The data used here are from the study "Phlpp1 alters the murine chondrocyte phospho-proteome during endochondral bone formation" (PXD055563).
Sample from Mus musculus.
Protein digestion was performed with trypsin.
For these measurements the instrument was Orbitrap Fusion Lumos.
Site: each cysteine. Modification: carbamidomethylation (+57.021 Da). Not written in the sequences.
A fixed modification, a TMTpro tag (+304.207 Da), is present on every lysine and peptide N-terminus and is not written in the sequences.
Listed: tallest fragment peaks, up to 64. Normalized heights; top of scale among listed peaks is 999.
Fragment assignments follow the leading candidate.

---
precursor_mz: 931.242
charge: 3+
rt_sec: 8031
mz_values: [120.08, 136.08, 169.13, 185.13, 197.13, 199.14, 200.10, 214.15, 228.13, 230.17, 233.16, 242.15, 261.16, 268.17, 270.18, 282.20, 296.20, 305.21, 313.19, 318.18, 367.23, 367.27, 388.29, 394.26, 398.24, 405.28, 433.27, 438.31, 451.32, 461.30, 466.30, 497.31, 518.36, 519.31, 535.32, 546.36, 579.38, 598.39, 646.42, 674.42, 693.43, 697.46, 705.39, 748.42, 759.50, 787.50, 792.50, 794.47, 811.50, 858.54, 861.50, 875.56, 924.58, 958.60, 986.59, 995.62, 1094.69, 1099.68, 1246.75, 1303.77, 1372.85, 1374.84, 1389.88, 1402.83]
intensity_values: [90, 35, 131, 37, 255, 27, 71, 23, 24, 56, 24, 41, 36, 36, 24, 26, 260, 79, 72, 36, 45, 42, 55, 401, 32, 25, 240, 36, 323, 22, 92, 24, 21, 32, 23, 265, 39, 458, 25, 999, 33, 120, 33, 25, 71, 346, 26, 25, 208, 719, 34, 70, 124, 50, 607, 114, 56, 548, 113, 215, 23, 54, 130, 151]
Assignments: 120.08: imm F | 169.13: int. VP-28 | 185.13: int. IA | 197.13: int. VP | 199.14: int. VV | 200.10: int. AQ | 214.15: int. IQ-28 | 228.13: int. LN | 233.16: int. LF-28 | 242.15: int. IQ | 261.16: int. LF | 270.18: int. VVA | 296.20: int. VPV | 305.21: intact tag | 313.19: int. QIA | 318.18: int. LFG | 398.24: int. VALN | 405.28: a1 | 433.27: b1 | 451.32: y1 | 466.30: int. PVVVA | 518.36: a2 | 546.36: b2 | 579.38: int. PVVVAL | 598.39: y2 | 646.42: a3 | 674.42: b3 | 697.46: y3 | 759.50: a4 | 787.50: b4 | 794.47: y4-17 | 811.50: y4 | 858.54: b5 | 924.58: y5 | 958.60: a6 | 986.59: b6 | 995.62: y6 | 1094.69: y7 | 1099.68: b7 | 1246.75: b8 | 1303.77: b9 | 1372.85: y10-17 | 1374.84: a10 | 1389.88: y10 | 1402.83: b10
Peptide call: QIQIAQLFGVPVVVALNVFK (confident)
Modifications: only the fixed ones
Elemental formula: C121[13C]14H221N27[15N]4O31
Share of listed intensity explained: 88%
Bond coverage: 17 of 19
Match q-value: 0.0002
Protein's organism: Mus musculus
Residues the ladder does not order: P11-V13